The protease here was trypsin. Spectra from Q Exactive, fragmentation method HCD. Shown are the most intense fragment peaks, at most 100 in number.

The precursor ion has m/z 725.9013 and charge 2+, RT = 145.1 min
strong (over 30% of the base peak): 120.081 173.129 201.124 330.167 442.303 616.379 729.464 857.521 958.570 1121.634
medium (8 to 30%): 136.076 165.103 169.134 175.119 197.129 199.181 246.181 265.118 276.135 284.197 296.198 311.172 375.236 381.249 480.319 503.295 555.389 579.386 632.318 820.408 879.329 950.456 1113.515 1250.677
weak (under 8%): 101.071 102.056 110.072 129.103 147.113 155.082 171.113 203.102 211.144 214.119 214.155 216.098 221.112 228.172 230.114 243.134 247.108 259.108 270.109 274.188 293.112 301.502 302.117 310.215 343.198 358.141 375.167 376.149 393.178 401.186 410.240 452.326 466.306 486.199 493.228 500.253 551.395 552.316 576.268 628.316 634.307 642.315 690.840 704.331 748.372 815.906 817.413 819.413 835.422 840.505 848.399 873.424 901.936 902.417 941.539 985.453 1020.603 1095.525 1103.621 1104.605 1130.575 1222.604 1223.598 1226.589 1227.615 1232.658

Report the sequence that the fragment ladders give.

Neutral mass 1449.788 Da (precursor m/z 725.9013, 2+).

Starting from water plus a proton (19.018), the y series reads from the C-terminus:
y1 175.119: +156.101 = R
y2 274.188: +99.069 = V
y3 375.236: +101.048 = T
y4 503.295: +128.059 = Q
y5 616.379: +113.084 = L/I
y6 729.464: +113.085 = L/I
y7 857.521: +128.057 = Q
y8 958.570: +101.049 = T
y9 1121.634: +163.064 = Y
y10 1250.677: +129.043 = E
From the end of the y ladder to the whole peptide (MH+): 200.12 = possibly L/I + S, or T + V (order not shown)

Reading the b ions from the N-terminus, with a proton (1.007) as the start:
b2 201.124: +200.117 = possibly L/I + S, or T + V (order not shown)
b3 330.167: +129.043 = E
b4 493.228: +163.061 = Y
b 835.422: +342.194 = possibly R + W (order not shown)

That gives <200.117>EYTQLLQTVR; these steps do not settle the rest. Read L as L or I.

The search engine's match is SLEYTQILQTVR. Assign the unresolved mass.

Gap 200.117 -> SL (200.116)
The peptide's calculated mass is 1449.783 Da.

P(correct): 0.99
Labelled peaks: 175.119 is y1; 274.188 is y2; 375.236 is y3; 503.295 is y4; 616.379 is y5; 729.464 is y6; 857.521 is y7; 958.570 is y8; 1121.634 is y9; 1250.677 is y10; 201.124 is b2; 330.167 is b3; 493.228 is b4; 835.422 is b7; 941.539 is y8-NH3; 1103.621 is y9-H2O; 1104.605 is y9-NH3; 552.316 is y9-H2O++; 1232.658 is y10-H2O; 576.268 is b5-H2O; 704.331 is b6-H2O; 817.413 is b7-H2O; 173.129 is a2; 230.114 is int(TQ); 243.134 is int(LE); 247.108 is int(YT-H2O); 265.118 is int(YT); 293.112 is int(EY); 343.198 is int(TQI); 375.167 is int(YTQ-H2O); 393.178 is int(YTQ); 101.071 is imm. Q; 102.056 is imm. E; 136.076 is imm. Y